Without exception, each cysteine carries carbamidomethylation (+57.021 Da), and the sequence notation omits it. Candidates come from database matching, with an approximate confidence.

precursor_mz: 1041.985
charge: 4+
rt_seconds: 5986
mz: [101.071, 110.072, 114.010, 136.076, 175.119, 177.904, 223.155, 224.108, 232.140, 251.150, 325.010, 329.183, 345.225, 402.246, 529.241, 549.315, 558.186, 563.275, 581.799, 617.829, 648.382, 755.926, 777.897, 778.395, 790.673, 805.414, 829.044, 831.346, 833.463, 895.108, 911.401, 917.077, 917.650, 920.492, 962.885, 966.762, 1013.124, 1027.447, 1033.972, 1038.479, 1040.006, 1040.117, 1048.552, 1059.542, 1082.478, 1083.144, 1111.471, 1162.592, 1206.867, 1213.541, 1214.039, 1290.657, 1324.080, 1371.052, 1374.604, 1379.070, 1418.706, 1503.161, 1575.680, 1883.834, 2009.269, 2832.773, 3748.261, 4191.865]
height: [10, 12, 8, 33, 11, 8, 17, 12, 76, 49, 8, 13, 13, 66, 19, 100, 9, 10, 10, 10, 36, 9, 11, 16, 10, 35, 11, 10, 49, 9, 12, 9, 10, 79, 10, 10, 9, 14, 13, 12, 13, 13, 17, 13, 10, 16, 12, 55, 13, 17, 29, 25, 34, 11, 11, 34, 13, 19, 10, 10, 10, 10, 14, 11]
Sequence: HIYDTKLGTDKCDNSSMSLQMGYTQGANQSGQVFGLGR
Match probability: 0.90
Molecular formula: C174H274N52O61S3
Intensity explained: 60%
Cleavages seen: 16 of 37
Protein match: Calponin-2 (CNN2, Q99439)
Position in protein: 229-266
Species: Homo sapiens
Order not shown by the fragments: H1-I2, Y3-D4, T5-S18, L19-M21, G22-T24, G26-A27, G31-Q32
Interpreted peaks: 101.07 [imm(Q)], 110.07 [imm(H)], 136.08 [imm(Y)], 175.12 [y1], 223.16 [a2], 232.14 [y2], 251.15 [b2], 329.18 [int(SLQ)], 345.23 [y3], 402.25 [y4], 529.24 [b4], 549.32 [y5], 581.80 [y11++], 648.38 [y6], 833.46 [y8], 920.49 [y9], 1027.45 [b18++], 1048.55 [y10], 1082.48 [b29+++], 1162.59 [y11], 1213.54 [b21++], 1214.04 [b21++ M+1], 1290.66 [y13], 1418.71 [y14]

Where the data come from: Biological source: Homo sapiens. Recorded for this sample: strain: K562; material: cytoplasmic fraction; extract: total protein; method: nanoLC-MS/MS Q Exactive Plus, data-dependent; fraction: unfractionated. The enzyme used for digestion was trypsin. Tandem mass spectra were obtained by HCD.